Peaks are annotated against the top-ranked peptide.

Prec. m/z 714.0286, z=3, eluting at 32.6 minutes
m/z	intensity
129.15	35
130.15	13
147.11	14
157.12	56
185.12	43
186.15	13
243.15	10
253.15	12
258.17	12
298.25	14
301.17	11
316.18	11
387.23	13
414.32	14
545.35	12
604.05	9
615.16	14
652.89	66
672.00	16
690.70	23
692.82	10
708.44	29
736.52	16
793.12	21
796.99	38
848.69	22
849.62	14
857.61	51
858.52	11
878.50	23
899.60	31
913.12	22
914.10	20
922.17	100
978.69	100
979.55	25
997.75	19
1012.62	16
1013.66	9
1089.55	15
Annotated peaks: 147.11 -> y1, 672.00 -> y11(2+), 736.52 -> y12(2+), 793.12 -> y13(2+), 857.61 -> y14(2+), 922.17 -> y15(2+), 615.16 -> y15(3+), 978.69 -> y16(2+), 652.89 -> y16(3+), 690.70 -> y17(3+), 185.12 -> b2, 298.25 -> b3, 545.35 -> b14(3+), 997.75 -> b17(2+), 129.15 -> y1-H2O, 258.17 -> y2-NH3, 913.12 -> y15-H2O(2+), 157.12 -> a2
Best match: ALLEEIERHGEKVEECQK - fairly high
Modified residues: none
Elemental formula: C90H150N26O32S
Error: +0.4 ppm
Share of listed intensity explained: 63%
Taxon: Mus musculus
Residues whose order the peaks leave open: R8-E14, E15-Q17

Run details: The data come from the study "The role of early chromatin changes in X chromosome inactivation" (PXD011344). Source organism: Mus musculus. Sample details: strain: TX1072 female embryonic stem cell line or derived clone; material: embryonic stem cell nuclear extract; extract: anti-FLAG immunoprecipitation, on-bead digest. The proteins had been digested by trypsin. How were the spectra acquired? On Orbitrap Fusion, using HCD. Low-resolution MS/MS; allow 0.5 m/z on fragment masses.